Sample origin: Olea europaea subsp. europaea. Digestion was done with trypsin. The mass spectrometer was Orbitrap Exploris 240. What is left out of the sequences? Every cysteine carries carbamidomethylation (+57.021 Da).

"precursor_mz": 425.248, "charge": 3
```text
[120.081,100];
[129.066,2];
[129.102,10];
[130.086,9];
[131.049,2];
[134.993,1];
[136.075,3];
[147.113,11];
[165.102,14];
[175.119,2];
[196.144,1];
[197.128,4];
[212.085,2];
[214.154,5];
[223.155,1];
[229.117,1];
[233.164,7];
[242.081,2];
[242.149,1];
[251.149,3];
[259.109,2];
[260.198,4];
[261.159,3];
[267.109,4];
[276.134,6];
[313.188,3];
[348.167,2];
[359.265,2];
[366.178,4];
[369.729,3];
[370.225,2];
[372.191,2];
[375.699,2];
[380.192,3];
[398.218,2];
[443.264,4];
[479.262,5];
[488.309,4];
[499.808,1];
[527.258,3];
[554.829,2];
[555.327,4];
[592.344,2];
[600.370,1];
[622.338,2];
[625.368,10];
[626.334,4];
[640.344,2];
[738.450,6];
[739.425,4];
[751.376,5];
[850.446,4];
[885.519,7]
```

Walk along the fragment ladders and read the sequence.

For the precursor at m/z 425.248 in charge state 3+, the neutral mass is 1272.722 Da.

y ions in order from the C-terminus, measured from water plus a proton (19.018):
y1 147.113: +128.095 = K
y2 260.198: +113.085 = L/I
y3 359.265: +99.067 = V
y4 488.309: +129.044 = E
y5 625.368: +137.059 = H
y6 738.450: +113.082 = L/I
y7 885.519: +147.069 = F
Mass difference, last y ion to MH+: 388.21 = unidentified residues

Together the steps give <388.21>FLHEVLK, with each open stretch written as its mass. I and L are not distinguished.

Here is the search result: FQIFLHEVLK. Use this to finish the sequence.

- FQI: calculated 388.211, observed 388.21
The whole peptide comes to 1272.723 Da, against 1272.722 measured.

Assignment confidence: secure, 99%
Peak assignments: 120.08: immonium F, 129.10: y(1)-H2O, 130.09: y(1)-NH3, 147.11: y(1), 214.15: QI-CO internal, 223.16: LH-CO internal, 229.12: EV internal, 233.16: IF-CO internal, 242.15: QI internal, 251.15: LH internal, 259.11: b(2)-NH3, 260.20: y(2), 261.16: IF internal, 267.11: HE internal, 276.13: b(2), 313.19: y(5)++, 348.17: HEV-H2O internal, 359.27: y(3), 366.18: HEV internal, 369.73: y(6)++, 372.19: b(3)-NH3, 380.19: LHE internal, 398.22: FLH internal, 443.26: y(7)++, 479.26: LHEV internal, 488.31: y(4), 499.81: y(8)++, 527.26: FLHE internal, 554.83: y(9)-H2O++, 555.33: y(9)-NH3++, 625.37: y(5), 738.45: y(6), 885.52: y(7)